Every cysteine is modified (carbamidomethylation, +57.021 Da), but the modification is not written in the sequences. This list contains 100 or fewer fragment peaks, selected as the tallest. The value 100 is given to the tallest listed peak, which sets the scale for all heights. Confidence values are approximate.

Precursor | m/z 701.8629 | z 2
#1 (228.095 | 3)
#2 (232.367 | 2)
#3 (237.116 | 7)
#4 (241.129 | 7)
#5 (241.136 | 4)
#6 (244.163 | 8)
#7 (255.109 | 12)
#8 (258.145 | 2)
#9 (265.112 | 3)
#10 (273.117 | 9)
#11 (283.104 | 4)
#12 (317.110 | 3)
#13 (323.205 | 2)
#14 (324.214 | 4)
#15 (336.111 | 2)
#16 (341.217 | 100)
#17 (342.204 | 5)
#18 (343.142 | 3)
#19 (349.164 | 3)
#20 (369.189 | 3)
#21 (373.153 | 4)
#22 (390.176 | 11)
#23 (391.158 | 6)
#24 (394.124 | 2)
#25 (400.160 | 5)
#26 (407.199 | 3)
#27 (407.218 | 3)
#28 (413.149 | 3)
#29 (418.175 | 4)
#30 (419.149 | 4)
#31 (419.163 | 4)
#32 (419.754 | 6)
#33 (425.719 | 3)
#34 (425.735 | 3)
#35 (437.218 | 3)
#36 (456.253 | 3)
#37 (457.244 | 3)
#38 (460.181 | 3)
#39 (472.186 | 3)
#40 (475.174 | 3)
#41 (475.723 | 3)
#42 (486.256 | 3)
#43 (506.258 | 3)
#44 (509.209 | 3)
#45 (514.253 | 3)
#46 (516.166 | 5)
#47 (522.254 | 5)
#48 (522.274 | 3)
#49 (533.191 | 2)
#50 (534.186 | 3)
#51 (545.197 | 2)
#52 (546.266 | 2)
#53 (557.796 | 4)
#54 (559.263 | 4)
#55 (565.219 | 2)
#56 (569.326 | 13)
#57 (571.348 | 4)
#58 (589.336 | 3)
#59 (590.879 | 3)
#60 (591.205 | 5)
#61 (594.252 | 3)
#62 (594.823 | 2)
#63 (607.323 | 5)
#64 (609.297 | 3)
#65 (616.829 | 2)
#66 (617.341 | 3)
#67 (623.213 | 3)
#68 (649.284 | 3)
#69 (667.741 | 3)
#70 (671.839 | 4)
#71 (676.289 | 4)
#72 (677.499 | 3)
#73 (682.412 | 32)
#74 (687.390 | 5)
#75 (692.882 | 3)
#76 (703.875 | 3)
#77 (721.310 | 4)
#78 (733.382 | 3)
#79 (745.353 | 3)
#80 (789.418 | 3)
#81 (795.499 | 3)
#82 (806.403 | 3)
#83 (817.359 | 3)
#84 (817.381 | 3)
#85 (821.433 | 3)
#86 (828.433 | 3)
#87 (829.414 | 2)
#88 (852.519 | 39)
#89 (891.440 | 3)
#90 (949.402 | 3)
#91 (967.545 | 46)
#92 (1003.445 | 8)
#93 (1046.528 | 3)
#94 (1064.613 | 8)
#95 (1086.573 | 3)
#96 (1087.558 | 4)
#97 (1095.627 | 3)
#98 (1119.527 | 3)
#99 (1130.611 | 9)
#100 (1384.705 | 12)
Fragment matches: 244.163 is y2 | 341.217 is y3 | 456.253 is y4 | 569.326 is y5 | 682.412 is y6 | 795.499 is y7 | 852.519 is y8 | 967.545 is y9 | 1130.611 is y10 | 273.117 is b3 | 721.310 is b7 | 323.205 is y3-H2O | 607.323 is y11-H2O^2 | 255.109 is b3-H2O | 418.175 is b4-H2O | 419.163 is b4-NH3 | 533.191 is b5-H2O | 534.186 is b5-NH3 | 591.205 is b6-NH3 | 817.381 is b8-NH3 | 342.204 is int(ILD)
Best hit: GNTYDGIILDPPK (0.99)
Molecular formula: C63H99N15O21
Calculated mass: 1401.7140 Da
Error: -2.0 ppm
Explained intensity: 53%
Bond coverage: 9 of 12
Organism: Caulobacter vibrioides
Precursor neutral mass: 1401.711 Da

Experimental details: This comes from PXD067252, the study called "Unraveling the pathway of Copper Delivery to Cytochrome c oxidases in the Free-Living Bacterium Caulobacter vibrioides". Sample from Caulobacter vibrioides NA1000. The sample: strain: NA1000; material: whole cells. The digestion used trypsin. Run on timsTOF Pro.